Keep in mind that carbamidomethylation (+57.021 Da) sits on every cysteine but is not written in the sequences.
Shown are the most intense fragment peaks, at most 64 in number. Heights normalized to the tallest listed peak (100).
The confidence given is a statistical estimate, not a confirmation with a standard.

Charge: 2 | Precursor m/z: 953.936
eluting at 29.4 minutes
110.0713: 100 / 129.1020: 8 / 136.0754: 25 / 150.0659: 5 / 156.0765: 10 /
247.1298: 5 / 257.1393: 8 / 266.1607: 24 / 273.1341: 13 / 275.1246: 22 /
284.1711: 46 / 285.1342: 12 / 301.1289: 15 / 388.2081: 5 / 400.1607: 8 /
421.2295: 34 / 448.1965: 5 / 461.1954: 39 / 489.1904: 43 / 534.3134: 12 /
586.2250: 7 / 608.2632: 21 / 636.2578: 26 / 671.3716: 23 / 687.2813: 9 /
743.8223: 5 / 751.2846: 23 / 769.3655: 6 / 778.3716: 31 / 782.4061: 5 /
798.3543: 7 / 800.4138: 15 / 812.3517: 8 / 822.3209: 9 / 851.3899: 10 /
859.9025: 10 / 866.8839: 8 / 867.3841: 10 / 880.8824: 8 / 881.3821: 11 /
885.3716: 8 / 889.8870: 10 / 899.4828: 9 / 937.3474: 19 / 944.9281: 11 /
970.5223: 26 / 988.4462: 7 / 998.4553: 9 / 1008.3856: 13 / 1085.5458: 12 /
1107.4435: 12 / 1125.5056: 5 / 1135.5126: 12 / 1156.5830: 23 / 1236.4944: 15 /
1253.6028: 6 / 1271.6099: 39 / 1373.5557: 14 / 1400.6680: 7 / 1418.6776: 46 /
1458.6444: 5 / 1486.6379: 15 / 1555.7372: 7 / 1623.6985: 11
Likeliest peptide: GMYHFDADAVEHLHHK
How sure: 99%
Modified residues: none; Theoretical neutral mass: 1905.8581 Da; Matched intensity: 91%; Backbone bonds with an ion: 14 of 15; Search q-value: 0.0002; Protein: Nebulette (NEBL, O76041); Protein positions: 313-328; Neutral mass: 1905.857 Da
Identified fragments:
m/z 284.1711: y2
m/z 421.2295: y3
m/z 534.3134: y4
m/z 671.3716: y5
m/z 800.4138: y6
m/z 899.4828: y7
m/z 970.5223: y8
m/z 1085.5458: y9
m/z 1156.5830: y10
m/z 1271.6099: y11
m/z 1418.6776: y12
m/z 1555.7372: y13
m/z 778.3716: y13(2+)
m/z 859.9025: y14(2+)
m/z 489.1904: b4
m/z 636.2578: b5
m/z 751.2846: b6
m/z 822.3209: b7
m/z 937.3474: b8
m/z 1008.3856: b9
m/z 1107.4435: b10
m/z 1236.4944: b11
m/z 1373.5557: b12
m/z 687.2813: b12(2+)
m/z 1486.6379: b13
m/z 743.8223: b13(2+)
m/z 1623.6985: b14
m/z 812.3517: b14(2+)
m/z 880.8824: b15(2+)
m/z 129.1020: y1-H2O
m/z 266.1607: y2-H2O
m/z 782.4061: y6-H2O
m/z 1253.6028: y11-H2O
m/z 1400.6680: y12-H2O
m/z 769.3655: y13-H2O(2+)
m/z 851.3899: y14-NH3(2+)
m/z 461.1954: a4
m/z 608.2632: a5
m/z 1458.6444: a13
m/z 944.9281: p-H2O(2+)
m/z 247.1298: int HH-CO
m/z 257.1393: int HF-CO
m/z 273.1341: int YH-CO
m/z 275.1246: int HH
m/z 285.1342: int HF
m/z 301.1289: int YH
m/z 388.2081: int HLH
m/z 400.1607: int HFD
m/z 448.1965: int YHF
m/z 110.0713: immonium H
m/z 136.0754: immonium Y
m/z 881.3821: b15(2+)+i

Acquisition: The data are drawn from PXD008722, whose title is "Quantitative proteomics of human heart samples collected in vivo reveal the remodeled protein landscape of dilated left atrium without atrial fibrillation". This one is from Homo sapiens. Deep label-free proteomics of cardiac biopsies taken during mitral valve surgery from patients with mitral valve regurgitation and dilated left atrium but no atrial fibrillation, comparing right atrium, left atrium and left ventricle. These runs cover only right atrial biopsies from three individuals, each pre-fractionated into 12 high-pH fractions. Sample details: material: right atrium biopsy; clinical group: mitral valve regurgitation; fraction: 11. Digested with trypsin. Spectra were recorded on Q Exactive using HCD fragmentation.